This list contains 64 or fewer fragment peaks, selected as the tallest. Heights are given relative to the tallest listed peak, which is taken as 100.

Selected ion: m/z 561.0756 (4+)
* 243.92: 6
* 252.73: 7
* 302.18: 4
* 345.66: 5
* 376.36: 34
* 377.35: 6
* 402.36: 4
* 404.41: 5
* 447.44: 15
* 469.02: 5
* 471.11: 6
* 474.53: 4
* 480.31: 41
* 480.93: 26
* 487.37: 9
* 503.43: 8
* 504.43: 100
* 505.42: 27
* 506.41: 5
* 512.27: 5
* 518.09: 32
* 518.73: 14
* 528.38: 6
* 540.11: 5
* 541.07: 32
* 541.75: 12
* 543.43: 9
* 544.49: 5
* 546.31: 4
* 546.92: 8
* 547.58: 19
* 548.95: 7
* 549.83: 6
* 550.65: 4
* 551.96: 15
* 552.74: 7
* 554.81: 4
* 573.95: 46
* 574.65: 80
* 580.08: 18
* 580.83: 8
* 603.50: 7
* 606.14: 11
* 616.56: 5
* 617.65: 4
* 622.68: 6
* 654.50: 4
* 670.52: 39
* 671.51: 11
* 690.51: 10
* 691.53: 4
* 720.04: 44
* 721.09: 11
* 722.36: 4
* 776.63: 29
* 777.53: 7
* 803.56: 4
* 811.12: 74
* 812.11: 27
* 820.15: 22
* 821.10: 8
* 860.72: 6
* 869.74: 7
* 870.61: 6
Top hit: [+229.1629]-YEEAMK[+229.1629]EVLSVQK[+229.1629] [99%]
Formula: C92[13C]12H172N19[15N]3O29S
Theoretical neutral mass: 2240.2695 Da
Mass error: +1.7 ppm
Protein: Ankycorbin (RAI14, Q9P0K7)
Neutral mass: 2240.273 Da
Residues the ladder does not order: Y1-A4, M5-K6
Assignments: [(376.36, "y1+"), (504.43, "y2+"), (603.50, "y3+"), (690.51, "y4+"), (803.56, "y5+"), (722.36, "b4+"), (606.14, "b6++"), (670.52, "b7++"), (720.04, "b8++"), (776.63, "b9++"), (820.15, "b10++"), (869.74, "b11++"), (487.37, "y2-NH3+"), (811.12, "b10-H2O++"), (377.35, "y1+ iso1"), (505.42, "y2+ iso1"), (691.53, "y4+ iso1")]

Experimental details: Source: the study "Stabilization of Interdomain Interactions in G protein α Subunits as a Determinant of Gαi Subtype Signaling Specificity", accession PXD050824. Organism: Homo sapiens. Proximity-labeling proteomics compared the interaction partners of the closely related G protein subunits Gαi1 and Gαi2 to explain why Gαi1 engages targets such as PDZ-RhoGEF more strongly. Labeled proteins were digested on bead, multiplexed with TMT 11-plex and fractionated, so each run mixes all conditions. Protease: trypsin. Recorded with CID fragmentation (instrument: Orbitrap Fusion). Fragment m/z values are accurate only to about 0.5.